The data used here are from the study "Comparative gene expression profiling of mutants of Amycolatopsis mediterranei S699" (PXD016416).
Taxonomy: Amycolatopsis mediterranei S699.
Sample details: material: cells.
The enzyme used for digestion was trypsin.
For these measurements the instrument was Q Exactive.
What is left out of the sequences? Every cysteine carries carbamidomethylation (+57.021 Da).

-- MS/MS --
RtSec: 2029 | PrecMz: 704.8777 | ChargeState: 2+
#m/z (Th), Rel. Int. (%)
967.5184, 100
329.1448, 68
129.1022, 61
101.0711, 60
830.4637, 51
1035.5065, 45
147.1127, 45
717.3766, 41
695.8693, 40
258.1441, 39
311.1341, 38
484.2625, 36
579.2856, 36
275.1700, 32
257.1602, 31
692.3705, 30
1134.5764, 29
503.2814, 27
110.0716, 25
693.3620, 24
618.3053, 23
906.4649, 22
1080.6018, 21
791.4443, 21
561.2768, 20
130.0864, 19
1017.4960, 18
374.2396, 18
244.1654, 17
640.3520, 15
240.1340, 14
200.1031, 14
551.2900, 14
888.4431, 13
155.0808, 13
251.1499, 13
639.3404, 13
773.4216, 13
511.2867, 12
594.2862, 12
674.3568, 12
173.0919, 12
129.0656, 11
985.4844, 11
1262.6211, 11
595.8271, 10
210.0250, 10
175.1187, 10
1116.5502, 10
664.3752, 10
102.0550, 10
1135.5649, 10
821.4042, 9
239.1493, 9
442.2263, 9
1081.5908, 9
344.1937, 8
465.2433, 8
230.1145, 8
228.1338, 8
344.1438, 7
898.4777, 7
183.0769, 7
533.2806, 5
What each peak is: [(147.11, "y1+ +K"), (275.17, "y2+ +Q"), (374.24, "y3+ +V"), (503.28, "y4+ +E"), (618.31, "y5+ +D"), (717.38, "y6+ +V"), (830.46, "y7+ +L"), (967.52, "y8+ +H"), (484.26, "y8++"), (1080.60, "y9+ +I"), (640.35, "y11++ +AQ"), (329.14, "b3+ +EAQ"), (442.23, "b4+ +I"), (579.29, "b5+ +H"), (692.37, "b6+ +L"), (791.44, "b7+ +V"), (906.46, "b8+ +D"), (1035.51, "b9+ +E"), (1134.58, "b10+ +V"), (129.10, "y1-H2O+"), (130.09, "y1-NH3+"), (257.16, "y2-H2O+"), (258.14, "y2-NH3+"), (595.83, "y10-H2O++"), (183.08, "b2-H2O+"), (311.13, "b3-H2O+"), (561.28, "b5-H2O+"), (674.36, "b6-H2O+"), (773.42, "b7-H2O+"), (1017.50, "b9-H2O+"), (102.06, "a1+"), (173.09, "a2+"), (551.29, "a5+"), (664.38, "a6+"), (695.87, "parent-H2O++"), (200.10, "int AQ"), (228.13, "int VQ"), (251.15, "int IH"), (344.14, "int VDE"), (465.24, "int HLVD"), (101.07, "immonium Q"), (110.07, "immonium H")]
Rank 1: EAQIHLVDEVQK
Confidence: confident
Mods: none
Mass error: +3.6 ppm
Bonds covered: 10 of 11
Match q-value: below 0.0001
Species: Amycolatopsis mediterranei
Measured neutral mass: 1407.741 Da
Residues whose order the peaks leave open: A2-Q3